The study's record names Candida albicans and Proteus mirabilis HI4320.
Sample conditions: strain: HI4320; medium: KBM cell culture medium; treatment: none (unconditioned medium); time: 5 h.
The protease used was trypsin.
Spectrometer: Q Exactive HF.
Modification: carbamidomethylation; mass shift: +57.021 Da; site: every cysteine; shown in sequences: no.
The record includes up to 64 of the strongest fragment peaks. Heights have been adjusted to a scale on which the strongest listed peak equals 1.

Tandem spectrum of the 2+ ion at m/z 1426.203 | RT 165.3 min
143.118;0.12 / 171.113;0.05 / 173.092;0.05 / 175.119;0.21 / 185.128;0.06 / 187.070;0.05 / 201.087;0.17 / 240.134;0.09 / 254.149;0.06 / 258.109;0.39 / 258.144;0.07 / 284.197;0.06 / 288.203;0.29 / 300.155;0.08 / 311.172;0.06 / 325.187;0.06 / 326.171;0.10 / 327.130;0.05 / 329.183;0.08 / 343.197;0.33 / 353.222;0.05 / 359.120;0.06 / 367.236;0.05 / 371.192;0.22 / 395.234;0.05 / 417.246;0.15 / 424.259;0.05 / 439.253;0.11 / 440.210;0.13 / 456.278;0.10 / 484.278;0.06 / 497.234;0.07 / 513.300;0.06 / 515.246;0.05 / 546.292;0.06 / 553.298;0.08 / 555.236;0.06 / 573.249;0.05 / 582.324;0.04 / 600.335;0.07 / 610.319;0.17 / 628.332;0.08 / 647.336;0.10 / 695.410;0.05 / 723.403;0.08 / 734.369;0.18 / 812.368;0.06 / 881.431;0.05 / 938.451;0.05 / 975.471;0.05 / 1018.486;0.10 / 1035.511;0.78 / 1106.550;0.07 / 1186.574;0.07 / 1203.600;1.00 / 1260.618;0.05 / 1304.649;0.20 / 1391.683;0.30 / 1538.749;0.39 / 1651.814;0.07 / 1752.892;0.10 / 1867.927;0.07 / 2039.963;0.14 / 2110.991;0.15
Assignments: internal GI-CO = 143.118, internal GI = 171.113, a2+ = 173.092, y1+ = 175.119, internal IA = 185.128, internal EG = 187.070, b2+ = 201.087, internal LGS-H2O = 240.134, b3+ = 258.109, internal LGS = 258.144, internal GIL = 284.197, y2+ = 288.203, internal EGI = 300.155, internal GSIA = 329.183, a4+ = 343.197, internal AGDD = 359.120, b4+ = 371.192, y3+ = 417.246, a5+ = 456.278, b5+ = 484.278, y4+ = 546.292, a7+ = 600.335, b7-H2O+ = 610.319, b7+ = 628.332, y5+ = 647.336, b8-H2O+ = 723.403, y6+ = 734.369, y7+ = 881.431, y8+ = 938.451, y9-NH3+ = 1018.486, y9+ = 1035.511, y10+ = 1106.550, y11-NH3+ = 1186.574, y11+ = 1203.600, y12+ = 1304.649, y13+ = 1391.683, y14+ = 1538.749, y16+ = 1752.892, y17+ = 1867.927, y19+ = 2039.963, y20+ = 2110.991
Rank 1: AEGILGSIAGDDTIFSTPAPGFSTEELR (99%)
PTMs: none
Calculated monoisotopic mass: 2850.3923 Da
Intensity explained: 83%
Bonds covered: 23 of 27
Taxon: Proteus mirabilis
Precursor neutral mass: 2850.391 Da